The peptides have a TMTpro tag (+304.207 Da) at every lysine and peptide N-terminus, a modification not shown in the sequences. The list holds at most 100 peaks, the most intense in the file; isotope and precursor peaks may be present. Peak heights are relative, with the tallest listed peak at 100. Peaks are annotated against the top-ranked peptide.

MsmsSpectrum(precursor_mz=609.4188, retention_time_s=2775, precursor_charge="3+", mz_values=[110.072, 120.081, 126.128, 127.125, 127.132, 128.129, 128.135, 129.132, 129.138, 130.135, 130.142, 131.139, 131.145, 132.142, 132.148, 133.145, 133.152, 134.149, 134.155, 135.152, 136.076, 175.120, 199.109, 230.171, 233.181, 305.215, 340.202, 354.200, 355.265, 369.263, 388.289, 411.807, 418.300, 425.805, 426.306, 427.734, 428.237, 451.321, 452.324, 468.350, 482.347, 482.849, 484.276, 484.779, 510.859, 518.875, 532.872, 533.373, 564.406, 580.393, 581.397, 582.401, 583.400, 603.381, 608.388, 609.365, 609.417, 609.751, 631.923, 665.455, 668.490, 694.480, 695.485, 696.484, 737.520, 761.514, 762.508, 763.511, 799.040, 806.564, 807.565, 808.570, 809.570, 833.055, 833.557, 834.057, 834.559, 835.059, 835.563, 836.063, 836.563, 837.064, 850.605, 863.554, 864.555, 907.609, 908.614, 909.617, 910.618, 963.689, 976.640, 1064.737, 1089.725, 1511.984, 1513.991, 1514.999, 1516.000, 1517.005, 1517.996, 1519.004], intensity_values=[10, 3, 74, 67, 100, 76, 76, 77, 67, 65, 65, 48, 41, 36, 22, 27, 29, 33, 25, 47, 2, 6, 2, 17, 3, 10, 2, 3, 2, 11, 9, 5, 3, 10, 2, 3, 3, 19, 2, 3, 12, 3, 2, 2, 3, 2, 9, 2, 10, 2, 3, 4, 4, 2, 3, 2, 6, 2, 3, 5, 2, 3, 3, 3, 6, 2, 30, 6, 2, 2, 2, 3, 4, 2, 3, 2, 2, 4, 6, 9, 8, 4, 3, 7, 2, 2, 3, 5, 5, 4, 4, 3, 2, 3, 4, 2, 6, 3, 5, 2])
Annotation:
451.321 → y1
564.406 → y2
665.455 → y3
762.508 → y4
863.554 → y5
976.640 → y6
1089.725 → y7
737.520 → b1
369.263 → b1(2+)
850.605 → b2
425.805 → b2(2+)
963.689 → b3
482.347 → b3(2+)
1064.737 → b4
532.872 → b4(2+)
581.397 → b5(2+)
631.923 → b6(2+)
609.417 → parent(3+)
305.215 → intact tag
126.128 → tag reporter
127.125 → tag reporter
127.132 → tag reporter
128.129 → tag reporter
128.135 → tag reporter
129.132 → tag reporter
129.138 → tag reporter
130.135 → tag reporter
130.142 → tag reporter
131.139 → tag reporter
131.145 → tag reporter
132.142 → tag reporter
132.148 → tag reporter
133.145 → tag reporter
133.152 → tag reporter
134.149 → tag reporter
134.155 → tag reporter
135.152 → tag reporter
426.306 → b2(2+) M+1
452.324 → y1 M+1
482.849 → b3(2+) M+1
533.373 → b4(2+) M+1
609.751 → parent(3+) M+1
763.511 → y4 M+1
864.555 → y5 M+1
Sequences that fit:
1) KILTPTLK (99%)
Modified residues: only the fixed ones
Calculated mass: 1825.2222 Da
Mass error: +6.7 ppm
Explained intensity: 84%
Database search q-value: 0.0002
Neutral mass: 1825.235 Da
Order taken from the database: none

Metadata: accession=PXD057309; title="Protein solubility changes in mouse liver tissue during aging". Sample origin: Mus musculus. Sample conditions: run type: fraction series; material: liver; fraction: 22. The digesting enzyme was trypsin. Which instrument and fragmentation? Orbitrap Exploris 480 and HCD.